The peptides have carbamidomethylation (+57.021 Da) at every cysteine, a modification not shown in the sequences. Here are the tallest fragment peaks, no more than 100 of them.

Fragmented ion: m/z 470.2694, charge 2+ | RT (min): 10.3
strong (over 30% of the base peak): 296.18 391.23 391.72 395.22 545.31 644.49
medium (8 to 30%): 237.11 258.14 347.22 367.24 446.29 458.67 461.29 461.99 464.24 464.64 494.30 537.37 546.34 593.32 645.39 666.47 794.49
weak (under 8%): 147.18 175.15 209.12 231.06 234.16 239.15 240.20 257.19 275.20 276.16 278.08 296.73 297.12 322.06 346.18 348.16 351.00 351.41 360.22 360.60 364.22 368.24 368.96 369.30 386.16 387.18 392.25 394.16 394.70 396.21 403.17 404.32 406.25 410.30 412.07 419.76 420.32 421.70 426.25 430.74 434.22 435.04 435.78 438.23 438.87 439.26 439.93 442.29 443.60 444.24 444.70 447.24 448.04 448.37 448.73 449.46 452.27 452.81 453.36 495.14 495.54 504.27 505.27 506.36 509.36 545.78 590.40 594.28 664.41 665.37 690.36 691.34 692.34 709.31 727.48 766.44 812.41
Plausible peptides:
- TGHVVVATR, near certain, 99%
Mods: none | Formula: C40H70N14O12 | Explained intensity: 56% | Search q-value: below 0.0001 | Protein: AAA+ ATPase domain-containing protein (AB1Y20_006313, A0AB34J2D3) | Protein positions: 201-209 | Order taken from the database: none
Interpreted peaks: y7++ = 391.23 | y5 = 545.31 | y6 = 644.49 | b3 = 296.18 | b4 = 395.22 | y4 = 446.29 | y6 isotope = 645.39 | precursor-H2O++ = 461.29 | b5 = 494.30 | y3 = 347.22 | a4 = 367.24 | b6 = 593.32 | y2-H2O = 258.14 | y4 isotope = 447.24 | b4 isotope = 396.21 | b3-H2O = 278.08 | b5 isotope = 495.14 | y2 = 276.16 | y8++ = 419.76 | b7 = 664.41 | y1 = 175.15 | b6 isotope = 594.28 | b7 isotope = 665.37

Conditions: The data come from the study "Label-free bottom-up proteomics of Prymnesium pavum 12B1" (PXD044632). Origin (species): Prymnesium parvum. The sample: strain: 12B1; material: lyophilized cell pellet; extract: tryptic peptides (urea/SDS lysate). Digest: trypsin. MS/MS on Orbitrap Fusion, fragmentation by CID. The fragment scans are low resolution (about ±0.5 m/z).